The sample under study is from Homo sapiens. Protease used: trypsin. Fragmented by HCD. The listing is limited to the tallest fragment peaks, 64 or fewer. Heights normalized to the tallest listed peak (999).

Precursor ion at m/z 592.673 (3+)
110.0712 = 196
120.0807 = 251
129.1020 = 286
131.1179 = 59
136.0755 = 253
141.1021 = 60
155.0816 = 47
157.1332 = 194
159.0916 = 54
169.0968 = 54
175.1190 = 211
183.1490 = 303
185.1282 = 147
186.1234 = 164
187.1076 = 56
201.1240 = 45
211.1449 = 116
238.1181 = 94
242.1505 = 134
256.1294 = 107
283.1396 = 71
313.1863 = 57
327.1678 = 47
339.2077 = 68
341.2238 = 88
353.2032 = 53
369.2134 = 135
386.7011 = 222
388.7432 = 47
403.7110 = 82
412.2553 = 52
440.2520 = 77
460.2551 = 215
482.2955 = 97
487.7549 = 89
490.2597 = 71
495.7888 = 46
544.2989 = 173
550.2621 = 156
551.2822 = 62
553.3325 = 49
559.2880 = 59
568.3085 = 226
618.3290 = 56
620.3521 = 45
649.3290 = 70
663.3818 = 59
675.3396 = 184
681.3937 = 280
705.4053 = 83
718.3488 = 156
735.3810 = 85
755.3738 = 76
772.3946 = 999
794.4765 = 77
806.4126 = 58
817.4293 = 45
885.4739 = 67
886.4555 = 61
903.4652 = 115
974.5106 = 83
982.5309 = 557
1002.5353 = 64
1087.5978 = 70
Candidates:
1. IQAPSAILPLPGQSVER (99%)
PTMs: none; Molecular formula: C79H134N22O24; Bond coverage: 10 of 16; Protein's organism: Homo sapiens; Measured neutral mass: 1774.997 Da; Termini: one end was not made by the enzyme; Residues the ladder does not order: I1-Q2, P4-A6, G12-Q13, S14-E16
Identified fragments:
y1 175.1190
internal APS-H2O 238.1181
b2 242.1505
internal APS 256.1294
internal PGQ 283.1396
b3 313.1863
internal APSA 327.1678
internal PSAI 369.2134
y7 2+ 386.7011
internal PSAIL 482.2955
y4 490.2597
b6-NH3 551.2822
b6 568.3085
b7-H2O 663.3818
y6 675.3396
b7 681.3937
y7-NH3 755.3738
y7 772.3946
b8 794.4765
y8 885.4739
y9 982.5309